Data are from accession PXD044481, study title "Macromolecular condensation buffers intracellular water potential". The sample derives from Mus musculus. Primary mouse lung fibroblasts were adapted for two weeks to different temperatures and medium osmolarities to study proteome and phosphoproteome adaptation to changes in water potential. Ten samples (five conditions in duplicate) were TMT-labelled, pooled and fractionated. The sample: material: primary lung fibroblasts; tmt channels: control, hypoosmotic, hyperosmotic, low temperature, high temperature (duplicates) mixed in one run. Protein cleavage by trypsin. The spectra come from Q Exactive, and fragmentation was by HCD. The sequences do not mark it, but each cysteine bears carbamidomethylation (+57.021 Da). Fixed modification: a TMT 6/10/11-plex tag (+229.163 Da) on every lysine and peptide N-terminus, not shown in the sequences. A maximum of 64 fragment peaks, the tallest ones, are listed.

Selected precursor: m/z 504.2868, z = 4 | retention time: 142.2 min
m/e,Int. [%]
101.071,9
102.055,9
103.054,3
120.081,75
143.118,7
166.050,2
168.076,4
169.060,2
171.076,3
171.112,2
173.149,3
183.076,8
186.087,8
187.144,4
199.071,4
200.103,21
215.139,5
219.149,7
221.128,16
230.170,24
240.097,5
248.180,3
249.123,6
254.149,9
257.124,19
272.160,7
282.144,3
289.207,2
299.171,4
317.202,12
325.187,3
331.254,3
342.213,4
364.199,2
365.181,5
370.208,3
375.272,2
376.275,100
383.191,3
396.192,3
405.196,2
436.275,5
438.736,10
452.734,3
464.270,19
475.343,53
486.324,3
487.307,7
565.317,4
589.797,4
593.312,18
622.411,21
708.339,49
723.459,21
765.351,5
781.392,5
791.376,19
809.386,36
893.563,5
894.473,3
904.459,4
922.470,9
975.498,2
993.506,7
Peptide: SFEDTIAQGITFVK
Conf.: 99%
Molecular formula: C87[13C]8H150N18[15N]2O27
Calculated monoisotopic mass: 2013.1188 Da
Mass error: -0.4 ppm
Source protein: Thioredoxin domain-containing protein 5 (Txndc5, Q91W90)
Precursor neutral mass: 2013.118 Da
Stretches of unproven order: G9-I10
Assigned peaks: 101.071 immonium Q; 102.055 immonium E; 120.081 immonium F; 143.118 int. GI-CO; 171.112 int. GI; 186.087 int. QG; 187.144 int. TI-CO; 200.103 int. AQ; 215.139 int. TI; 221.128 int. TF-CO; 230.170 tag ion; 249.123 int. TF; 254.149 int. GIT-H2O; 257.124 int. AQG; 272.160 int. GIT; 289.207 a1; 299.171 int. QGI; 317.202 b1; 370.208 int. IAQG; 376.275 y1; 436.275 a2; 464.270 b2; 475.343 y2; 565.317 a3; 593.312 b3; 622.411 y3; 708.339 b4; 723.459 y4; 781.392 a5; 791.376 b5-H2O; 809.386 b5; 893.563 y6; 894.473 a6; 904.459 b6-H2O; 922.470 b6; 975.498 b7-H2O; 993.506 b7